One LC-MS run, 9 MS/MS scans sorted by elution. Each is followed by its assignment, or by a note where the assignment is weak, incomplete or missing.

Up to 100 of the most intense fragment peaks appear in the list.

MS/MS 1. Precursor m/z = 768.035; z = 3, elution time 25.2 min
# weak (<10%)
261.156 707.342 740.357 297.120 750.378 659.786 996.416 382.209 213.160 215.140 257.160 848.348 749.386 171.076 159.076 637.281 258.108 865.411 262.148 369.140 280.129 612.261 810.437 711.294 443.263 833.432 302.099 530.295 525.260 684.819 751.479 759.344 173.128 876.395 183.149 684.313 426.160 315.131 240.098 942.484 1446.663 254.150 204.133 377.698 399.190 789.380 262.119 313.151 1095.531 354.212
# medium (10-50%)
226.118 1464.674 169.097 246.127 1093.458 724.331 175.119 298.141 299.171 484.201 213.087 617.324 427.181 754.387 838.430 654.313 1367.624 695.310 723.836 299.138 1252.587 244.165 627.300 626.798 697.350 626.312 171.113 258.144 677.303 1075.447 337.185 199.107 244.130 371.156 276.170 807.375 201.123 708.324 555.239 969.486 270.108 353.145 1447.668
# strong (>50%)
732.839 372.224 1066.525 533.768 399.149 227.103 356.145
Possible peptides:
  APEEQGLLPN(deam)GEPSQHSSAPQK	almost certain
Explained intensity: 71%
Explained peaks: 159.076 int(SA); 169.097 b2; 171.113 int(GL); 199.107 int(PE-CO); 213.087 int(PN(deam)); 226.118 int(PQ); 227.103 int(PE); 240.098 int(EQ-H2O); 257.160 y2-H2O; 258.108 int(EQ); 258.144 y2-NH3; 270.108 int(PN(deam)G); 280.129 b3-H2O; 297.120 int(EQG-H2O); 298.141 b3; 299.171 int(QGL); 302.099 int(N(deam)GE); 313.151 int(PSQ); 315.131 int(EQG); 354.212 y3-H2O; 356.145 int(PEE); 371.156 int(GEPS); 372.224 y3; 377.698 y7++; 399.149 int(PN(deam)GE); 399.190 a4; 427.181 b4; 443.263 y4; 484.201 int(PEEQ); 525.260 y10-NH3++; 530.295 y5; 533.768 y10++; 555.239 b5; 612.261 b6; 617.324 y6; 626.798 y12++; 627.300 y12++ iso1; 654.313 int(PEEQGL); 684.313 y13++; 684.819 y13++ iso1; 707.342 b7-H2O; 708.324 b7-NH3; 723.836 y14-H2O++; 724.331 y14-NH3++; 732.839 y14++; 754.387 y7; 789.380 y15++; 810.437 a8; 838.430 b8; 865.411 y8-NH3; 969.486 y9; 1066.525 y10; 1252.587 y12; 1367.624 y13; 1446.663 y14-H2O; 1464.674 y14

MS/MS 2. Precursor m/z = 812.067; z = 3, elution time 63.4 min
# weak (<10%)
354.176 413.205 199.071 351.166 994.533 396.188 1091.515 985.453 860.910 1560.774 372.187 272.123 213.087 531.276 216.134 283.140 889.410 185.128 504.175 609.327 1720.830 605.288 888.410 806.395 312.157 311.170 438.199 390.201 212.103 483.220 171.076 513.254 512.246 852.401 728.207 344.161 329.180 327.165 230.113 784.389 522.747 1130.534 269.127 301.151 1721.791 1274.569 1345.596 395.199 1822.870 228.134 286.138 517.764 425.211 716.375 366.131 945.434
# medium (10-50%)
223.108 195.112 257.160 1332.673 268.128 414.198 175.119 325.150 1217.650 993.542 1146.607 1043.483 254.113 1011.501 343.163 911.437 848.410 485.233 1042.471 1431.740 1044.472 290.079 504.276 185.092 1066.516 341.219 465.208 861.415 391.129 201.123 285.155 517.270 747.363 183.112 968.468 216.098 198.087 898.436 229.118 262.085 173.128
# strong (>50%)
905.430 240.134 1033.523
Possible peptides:
  (cam)-QVQSLTC(cam)EVDALKGTNESLER	less likely
Explained peaks: 173.128 int(SL-CO); 175.119 y1; 183.112 int(SL-H2O); 185.128 int(AL); 198.087 int(QS-H2O); 201.123 int(SL); 216.098 int(QS); 228.134 int(VQ); 229.118 int(EV); 257.160 a2; 262.085 int(TC(cam)); 268.128 b2-NH3; 285.155 b2; 286.138 int(VDA); 290.079 int(C(cam)E); 311.170 int(QSL-H2O); 329.180 int(QSL); 391.129 int(TC(cam)E); 395.199 b3-H2O; 396.188 b3-NH3; 483.220 b4-NH3; 504.175 int(C(cam)EVD); 504.276 y4; 517.270 y9++; 609.327 y11++; 716.375 y13++; 747.363 y6; 806.395 precursor-NH3+++; 848.410 y7; 852.401 y15-NH3++; 860.910 y15++; 861.415 y15++ iso1; 888.410 y8-NH3; 889.410 y8-NH3 iso1; 905.430 y8; 911.437 y16++; 1011.501 y18++; 1033.523 y9; 1066.516 y19-H2O++; 1130.534 b20++; 1146.607 y10; 1217.650 y11; 1332.673 y12; 1431.740 y13; 1560.774 y14; 1720.830 y15

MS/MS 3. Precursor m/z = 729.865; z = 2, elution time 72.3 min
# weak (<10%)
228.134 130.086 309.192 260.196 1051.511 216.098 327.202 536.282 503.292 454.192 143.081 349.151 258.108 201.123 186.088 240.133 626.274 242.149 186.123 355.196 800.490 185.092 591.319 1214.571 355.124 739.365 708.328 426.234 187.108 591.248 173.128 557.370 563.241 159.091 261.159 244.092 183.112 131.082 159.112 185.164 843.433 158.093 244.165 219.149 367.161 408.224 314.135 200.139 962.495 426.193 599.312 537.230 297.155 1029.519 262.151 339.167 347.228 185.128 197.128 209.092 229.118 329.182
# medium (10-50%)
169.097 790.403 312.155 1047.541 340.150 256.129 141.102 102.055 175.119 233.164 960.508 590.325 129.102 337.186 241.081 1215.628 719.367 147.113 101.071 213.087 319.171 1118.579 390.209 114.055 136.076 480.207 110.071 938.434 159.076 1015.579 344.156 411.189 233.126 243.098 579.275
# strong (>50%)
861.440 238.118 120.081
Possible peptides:
  (carb)-AEPASVAAESLAGSR	more likely than not
Explained peaks: 102.055 imm E; 158.093 y1-NH3; 175.119 y1; 216.098 a2; 238.118 int(PAS-H2O); 242.149 int(VAA); 244.092 b2; 256.129 int(PAS); 262.151 y2; 319.171 y3; 329.182 int(ASVA); 355.196 int(PASV); 390.209 y4; 426.234 int(PASVA); 503.292 y5; 590.325 y6; 599.312 y13-H2O++; 719.367 y7; 790.403 y8; 843.433 y9-H2O; 861.440 y9; 960.508 y10; 1047.541 y11; 1051.511 b11-H2O; 1118.579 y12; 1215.628 y13

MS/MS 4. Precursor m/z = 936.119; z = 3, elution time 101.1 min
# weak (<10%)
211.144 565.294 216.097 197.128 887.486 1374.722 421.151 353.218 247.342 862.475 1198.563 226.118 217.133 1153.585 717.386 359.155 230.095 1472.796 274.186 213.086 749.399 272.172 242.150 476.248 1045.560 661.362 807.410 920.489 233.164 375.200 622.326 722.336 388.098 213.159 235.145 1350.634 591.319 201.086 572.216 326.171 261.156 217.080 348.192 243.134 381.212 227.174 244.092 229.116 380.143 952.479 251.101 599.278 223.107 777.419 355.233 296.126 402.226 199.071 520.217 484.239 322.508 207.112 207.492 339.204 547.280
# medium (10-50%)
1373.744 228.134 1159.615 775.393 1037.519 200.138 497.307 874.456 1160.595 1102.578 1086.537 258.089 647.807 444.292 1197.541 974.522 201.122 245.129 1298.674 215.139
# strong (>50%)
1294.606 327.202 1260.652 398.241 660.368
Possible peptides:
  KSYLAWIGFSAEGTPC(cam)YVDSEGIVR with an M+1 precursor	highly likely
Explained intensity: 30%
Explained peaks: 274.186 y2; 348.192 int(YLA); 359.155 int(AEGT); 375.200 b6++; 421.151 int(PC(cam)Y); 444.292 y4; 520.217 int(PC(cam)YV); 599.278 y10++; 647.807 y11++; 660.368 y6; 749.399 b6; 775.393 y7; 862.475 b7; 874.456 y8; 1037.519 y9; 1153.585 b10; 1197.541 y10; 1294.606 y11

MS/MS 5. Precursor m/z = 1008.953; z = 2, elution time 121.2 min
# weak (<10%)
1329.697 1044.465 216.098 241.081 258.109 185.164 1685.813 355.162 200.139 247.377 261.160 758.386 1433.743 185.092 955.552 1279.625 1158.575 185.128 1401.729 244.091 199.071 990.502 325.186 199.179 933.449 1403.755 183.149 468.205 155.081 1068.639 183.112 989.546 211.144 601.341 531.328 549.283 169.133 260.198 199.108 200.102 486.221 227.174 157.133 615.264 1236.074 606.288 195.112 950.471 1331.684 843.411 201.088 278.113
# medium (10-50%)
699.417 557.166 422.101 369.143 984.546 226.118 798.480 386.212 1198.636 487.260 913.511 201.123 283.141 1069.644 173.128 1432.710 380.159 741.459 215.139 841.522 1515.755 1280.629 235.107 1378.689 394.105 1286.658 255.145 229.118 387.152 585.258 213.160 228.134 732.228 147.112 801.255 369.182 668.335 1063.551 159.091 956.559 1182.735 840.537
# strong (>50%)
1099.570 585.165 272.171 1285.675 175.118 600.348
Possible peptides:
  C(pyrocam)DYYFSVDADVVLTNPR	more likely than not
Explained peaks: 175.118 y1; 185.164 int(VL-CO); 213.160 int(VL); 215.139 int(LT); 216.098 int(TN); 235.107 int(FS); 255.145 y2-NH3; 272.171 y2; 369.182 y3-NH3; 386.212 y3; 394.105 a3; 422.101 b3; 487.260 y4; 557.166 a4; 585.165 b4; 600.348 y5; 699.417 y6; 732.228 b5; 798.480 y7; 801.255 b6-H2O; 913.511 y8; 984.546 y9; 1099.570 y10; 1198.636 y11; 1285.675 y12

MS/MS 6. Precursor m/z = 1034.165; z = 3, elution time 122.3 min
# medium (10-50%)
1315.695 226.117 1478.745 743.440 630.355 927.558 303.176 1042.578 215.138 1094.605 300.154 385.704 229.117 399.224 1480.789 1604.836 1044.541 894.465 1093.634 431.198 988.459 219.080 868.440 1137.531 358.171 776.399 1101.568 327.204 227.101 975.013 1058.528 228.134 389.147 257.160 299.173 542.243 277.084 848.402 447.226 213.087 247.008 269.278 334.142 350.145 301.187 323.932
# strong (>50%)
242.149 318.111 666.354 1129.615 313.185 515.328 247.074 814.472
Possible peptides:
  AAVALDFDYEHNC(cam)LYWSDLALDVIQR with an M+3 precursor	highly likely
Explained intensity: 46%
Explained peaks: 229.117 int(LD); 242.149 b3; 300.154 int(ALD); 303.176 y2; 313.185 b4; 350.145 int(YW); 399.224 y7-NH3++; 515.328 y4; 630.355 y5; 743.440 y6; 814.472 y7; 927.558 y8; 1042.578 y9; 1129.615 y10; 1315.695 y11; 1478.745 y12

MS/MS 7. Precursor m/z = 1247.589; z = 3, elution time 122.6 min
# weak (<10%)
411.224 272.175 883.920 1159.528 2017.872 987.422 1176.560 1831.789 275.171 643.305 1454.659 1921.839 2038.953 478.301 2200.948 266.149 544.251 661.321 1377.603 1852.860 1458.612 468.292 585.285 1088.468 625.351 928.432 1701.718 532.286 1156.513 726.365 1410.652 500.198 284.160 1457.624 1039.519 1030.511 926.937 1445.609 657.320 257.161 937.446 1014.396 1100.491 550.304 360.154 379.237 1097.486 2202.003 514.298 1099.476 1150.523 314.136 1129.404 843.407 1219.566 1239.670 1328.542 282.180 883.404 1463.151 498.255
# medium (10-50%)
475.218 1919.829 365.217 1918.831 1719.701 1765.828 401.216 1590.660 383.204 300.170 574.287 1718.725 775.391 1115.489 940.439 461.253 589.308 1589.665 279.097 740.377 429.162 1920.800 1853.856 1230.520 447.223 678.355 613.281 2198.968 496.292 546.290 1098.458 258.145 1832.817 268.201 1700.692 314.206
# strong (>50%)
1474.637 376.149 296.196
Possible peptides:
  LWTLVSDPDTDALIC(cam)WSPSGNSFHVFDQGQFAK with an M+2 precursor	highly likely
Explained intensity: 30%
Explained peaks: 272.175 a2; 296.196 int(TLV-H2O); 300.170 b2; 314.136 int(PDT); 314.206 int(TLV); 365.217 y3; 383.204 b3-H2O; 401.216 b3; 429.162 int(DPDT); 496.292 b4-H2O; 500.198 int(PDTDA); 514.298 b4; 550.304 y5; 613.281 int(PDTDAL); 661.321 y6-NH3; 678.355 y6; 883.404 y16++; 926.937 y17++; 940.439 y8; 1039.519 y9; 1156.513 y20++; 1176.560 y10; 1765.828 y16; 1852.860 y17; 1853.856 y17 iso1; 2038.953 y18; 2198.968 y19

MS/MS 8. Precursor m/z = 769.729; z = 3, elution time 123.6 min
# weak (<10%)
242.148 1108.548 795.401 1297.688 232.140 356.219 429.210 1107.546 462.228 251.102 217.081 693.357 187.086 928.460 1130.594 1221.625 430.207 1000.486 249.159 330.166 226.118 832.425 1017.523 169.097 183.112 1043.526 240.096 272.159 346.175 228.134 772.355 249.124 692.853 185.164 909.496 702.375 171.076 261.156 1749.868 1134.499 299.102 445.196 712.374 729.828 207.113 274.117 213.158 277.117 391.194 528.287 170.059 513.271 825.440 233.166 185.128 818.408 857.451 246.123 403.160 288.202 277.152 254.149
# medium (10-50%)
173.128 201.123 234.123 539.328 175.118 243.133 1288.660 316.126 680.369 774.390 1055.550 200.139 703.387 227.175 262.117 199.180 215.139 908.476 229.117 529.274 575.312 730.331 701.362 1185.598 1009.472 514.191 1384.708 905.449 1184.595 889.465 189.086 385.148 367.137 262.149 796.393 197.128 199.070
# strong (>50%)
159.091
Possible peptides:
  ESWELLYSLEFLDKEFTR with an M+2 precursor	highly likely
Explained intensity: 30%
Explained peaks: 159.091 imm W; 175.118 y1; 189.086 a2; 199.070 b2-H2O; 217.081 b2; 330.166 int(SLE); 356.219 int(ELL); 385.148 b3-H2O; 403.160 b3; 429.210 int(WEL); 514.191 b4-H2O; 528.287 y8++; 680.369 y5; 692.853 y11++; 693.357 y11++ iso1; 774.390 y12++; 795.401 y6; 908.476 y7; 1055.550 y8; 1184.595 y9; 1185.598 y9 iso1; 1297.688 y10; 1384.708 y11

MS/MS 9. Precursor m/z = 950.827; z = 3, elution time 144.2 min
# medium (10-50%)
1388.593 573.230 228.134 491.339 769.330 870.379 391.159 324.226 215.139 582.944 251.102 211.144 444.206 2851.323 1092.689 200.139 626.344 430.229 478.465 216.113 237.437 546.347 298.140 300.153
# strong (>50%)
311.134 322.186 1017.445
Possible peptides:
  LPLISVALVQGWALGGGAEFTTAC(cam)DFR with an M+1 precursor	highly likely
Explained intensity: 41%
Explained peaks: 211.144 b2; 228.134 int(LGG); 322.186 y2; 324.226 b3; 769.330 y6; 870.379 y7; 1017.445 y8; 1388.593 y13

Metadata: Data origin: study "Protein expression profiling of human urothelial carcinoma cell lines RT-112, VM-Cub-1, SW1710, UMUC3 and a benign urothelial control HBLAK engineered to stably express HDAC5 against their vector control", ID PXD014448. Source organism: Homo sapiens. The sample: strain: UM-UC-3; material: cultured cells; genotype: empty vector control; health: urothelial carcinoma; medium: DMEM GlutaMAX with 10% fetal calf serum. The sample was digested using trypsin. Tandem mass spectra were obtained on Q Exactive by means of HCD fragmentation.